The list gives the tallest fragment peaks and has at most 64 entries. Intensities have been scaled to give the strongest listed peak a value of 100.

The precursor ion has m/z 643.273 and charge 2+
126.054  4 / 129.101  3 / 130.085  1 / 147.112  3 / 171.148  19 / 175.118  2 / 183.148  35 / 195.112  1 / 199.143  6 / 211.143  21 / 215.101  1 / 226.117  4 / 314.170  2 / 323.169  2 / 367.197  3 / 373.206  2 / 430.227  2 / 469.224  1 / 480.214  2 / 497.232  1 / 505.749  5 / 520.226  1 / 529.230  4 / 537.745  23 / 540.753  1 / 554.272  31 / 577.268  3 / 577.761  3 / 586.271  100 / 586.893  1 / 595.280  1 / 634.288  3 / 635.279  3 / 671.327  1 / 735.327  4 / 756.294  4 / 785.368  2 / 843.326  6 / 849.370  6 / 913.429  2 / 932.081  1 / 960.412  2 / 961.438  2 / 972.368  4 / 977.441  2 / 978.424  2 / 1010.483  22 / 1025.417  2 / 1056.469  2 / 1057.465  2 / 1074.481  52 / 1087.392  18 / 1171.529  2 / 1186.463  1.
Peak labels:
147.112	y1 +K
367.197	y3 +GY
756.294	y7
843.326	y8 +S
972.368	y9 +E
1087.392	y10 +D
1186.463	y11 +V
199.143	b2 +VV
314.170	b3 +D
129.101	y1-H2O
130.085	y1-NH3
171.148	a2
What it could be:
1. VVDESGGC[Carbamidomethyl]DGYK, probability 0.99
Modifications: carbamidomethylation on C8
Elemental formula: C52H80N14O22S
Calculated mass: 1284.5292 Da
Matched intensity: 17%
Bond coverage: 7 of 11
Neutral mass: 1284.531 Da
Order not shown by the fragments: G6-D9, G10-Y11

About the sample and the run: organism=Caenorhabditis elegans. Recorded for this sample: material: embryos; treatment: heat stress (26 °C); extract: GFP-Trap immunoprecipitation. Enzyme used for proteolysis: trypsin. Tandem mass spectra were obtained on Orbitrap Exploris 480 by means of HCD fragmentation.